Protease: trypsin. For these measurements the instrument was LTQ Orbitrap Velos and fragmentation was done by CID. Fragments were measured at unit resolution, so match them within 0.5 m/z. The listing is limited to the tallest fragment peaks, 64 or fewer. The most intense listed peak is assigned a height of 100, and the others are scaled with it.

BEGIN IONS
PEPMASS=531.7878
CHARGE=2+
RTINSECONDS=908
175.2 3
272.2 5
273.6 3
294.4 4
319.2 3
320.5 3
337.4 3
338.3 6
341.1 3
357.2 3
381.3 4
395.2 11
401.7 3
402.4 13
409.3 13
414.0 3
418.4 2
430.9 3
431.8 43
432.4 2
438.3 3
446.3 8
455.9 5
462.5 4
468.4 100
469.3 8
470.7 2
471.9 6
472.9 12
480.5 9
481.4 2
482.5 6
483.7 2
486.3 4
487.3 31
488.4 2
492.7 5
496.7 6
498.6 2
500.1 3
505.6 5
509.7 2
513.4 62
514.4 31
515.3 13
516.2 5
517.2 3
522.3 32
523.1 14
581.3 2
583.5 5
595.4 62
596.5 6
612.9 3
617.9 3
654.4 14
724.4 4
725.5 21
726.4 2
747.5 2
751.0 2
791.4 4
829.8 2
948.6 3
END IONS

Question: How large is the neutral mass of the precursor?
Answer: In daltons, 1061.561, from (m/z − 1.00728) × 2.

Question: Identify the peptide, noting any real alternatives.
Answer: VTHAADPVPR, 0.99

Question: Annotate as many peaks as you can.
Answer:
ion	m/z
y1	175.2
y2	272.2
y4	468.4
y5	583.5
y6	654.4
y7	725.5
y8(2+)	431.8
b3	338.3
b4	409.3
b5	480.5
b6	595.4
b8	791.4
a4	381.3
precursor-H2O(2+)	522.3
y4+i	469.3
b5+i	481.4
b6+i	596.5
y7+i	726.4